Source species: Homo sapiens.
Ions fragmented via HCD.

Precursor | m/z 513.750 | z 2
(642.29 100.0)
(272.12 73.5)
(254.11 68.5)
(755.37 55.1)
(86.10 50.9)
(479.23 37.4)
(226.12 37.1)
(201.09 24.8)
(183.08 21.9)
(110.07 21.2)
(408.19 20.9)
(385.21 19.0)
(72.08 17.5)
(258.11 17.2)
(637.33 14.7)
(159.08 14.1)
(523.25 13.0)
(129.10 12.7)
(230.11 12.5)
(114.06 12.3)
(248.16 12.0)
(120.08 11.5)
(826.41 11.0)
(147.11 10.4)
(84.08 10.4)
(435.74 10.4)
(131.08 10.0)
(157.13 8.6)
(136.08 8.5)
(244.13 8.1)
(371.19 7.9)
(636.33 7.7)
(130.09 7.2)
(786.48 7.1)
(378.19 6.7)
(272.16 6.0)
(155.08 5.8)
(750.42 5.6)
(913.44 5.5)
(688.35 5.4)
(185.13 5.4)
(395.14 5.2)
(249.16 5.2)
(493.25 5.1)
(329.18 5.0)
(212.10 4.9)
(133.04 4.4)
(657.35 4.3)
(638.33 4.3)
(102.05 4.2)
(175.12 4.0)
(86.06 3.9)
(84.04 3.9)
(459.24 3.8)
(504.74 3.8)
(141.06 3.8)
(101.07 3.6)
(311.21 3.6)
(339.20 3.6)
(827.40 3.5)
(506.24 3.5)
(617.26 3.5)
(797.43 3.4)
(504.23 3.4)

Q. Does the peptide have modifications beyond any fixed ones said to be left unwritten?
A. Yes - acetylation on the N-terminus and carbamidomethylation on C7.

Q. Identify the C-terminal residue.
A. The residue is lysine (K).

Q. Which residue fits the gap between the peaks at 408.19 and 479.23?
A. A difference of 71.04 is observed; it matches alanine (A), residue mass 71.04.

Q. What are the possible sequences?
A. (ac)-ASALYAC(cam)TK (very strong, 99%)

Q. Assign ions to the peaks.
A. 147.11: y1 | 248.16: y2 | 408.19: y3 | 479.23: y4 | 642.29: y5 | 755.37: y6 | 378.19: y6++ | 826.41: y7 | 913.44: y8 | 114.06: b1 | 201.09: b2 | 272.12: b3 | 385.21: b4 | 129.10: y1-H2O | 130.09: y1-NH3 | 183.08: b2-H2O | 254.11: b3-H2O | 86.06: a1 | 244.13: a3 | 504.74: p-H2O++ | 131.08: internal SA-CO | 141.06: internal SA-H2O | 157.13: internal AL-CO | 159.08: internal SA | 185.13: internal AL | 395.14: internal YAC(cam) | 84.08: imm K-NH3 | 86.10: imm L/I | 133.04: imm C(cam) | 136.08: imm Y

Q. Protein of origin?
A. Protein FAM76B (FAM76B, Q5HYJ3), residues 3 to 11.